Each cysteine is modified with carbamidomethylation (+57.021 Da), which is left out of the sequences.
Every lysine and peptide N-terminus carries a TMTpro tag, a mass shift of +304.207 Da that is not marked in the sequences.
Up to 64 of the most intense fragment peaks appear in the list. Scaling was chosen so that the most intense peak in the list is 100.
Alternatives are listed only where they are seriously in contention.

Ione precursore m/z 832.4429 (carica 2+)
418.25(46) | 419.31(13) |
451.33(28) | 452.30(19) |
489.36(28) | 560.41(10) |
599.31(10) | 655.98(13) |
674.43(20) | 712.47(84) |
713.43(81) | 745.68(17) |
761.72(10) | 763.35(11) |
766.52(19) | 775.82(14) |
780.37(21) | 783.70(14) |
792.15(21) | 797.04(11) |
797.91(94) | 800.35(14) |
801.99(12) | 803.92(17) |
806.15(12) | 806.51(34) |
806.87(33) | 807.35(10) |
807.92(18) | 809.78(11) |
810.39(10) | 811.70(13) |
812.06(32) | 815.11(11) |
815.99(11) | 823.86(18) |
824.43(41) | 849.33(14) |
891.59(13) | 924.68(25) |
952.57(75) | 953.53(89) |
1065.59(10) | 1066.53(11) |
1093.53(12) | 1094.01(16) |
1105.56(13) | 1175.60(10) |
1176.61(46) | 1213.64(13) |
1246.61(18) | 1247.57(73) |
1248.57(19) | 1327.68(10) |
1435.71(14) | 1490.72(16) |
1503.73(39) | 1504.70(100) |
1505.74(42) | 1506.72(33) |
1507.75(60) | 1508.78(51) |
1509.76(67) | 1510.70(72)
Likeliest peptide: LAANYDLFNYR
Confidence: very high, 99%
Lower-ranked matches: none
Calculated mass: 1662.8690 Da; Error: +1.3 ppm; Intensity explained: 18%; Bonds covered: 6 of 10; Source protein: Putative reductase (KY5_0353, A0A291Q0V5); Residues: 322-332; Neutral mass: 1662.871 Da; Stretches of unproven order: Y5-D6, F8-R11
Peak labels:
b1: 418.25
b1 iso1: 419.31
b2: 489.36
b3: 560.41
y4: 599.31
b4: 674.43
y5: 712.47
y6-NH3: 810.39
b6: 952.57
b7: 1065.59
y9: 1175.60
y10: 1246.61

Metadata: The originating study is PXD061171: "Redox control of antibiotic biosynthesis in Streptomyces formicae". Derived from Streptomyces formicae. Recorded for this sample: material: whole-cell biomass; medium: SFM agar; time: 5 days growth. The protease used was trypsin. For these measurements the instrument was Orbitrap Eclipse and fragmentation was done by CID. Fragment tolerance: 0.5 m/z.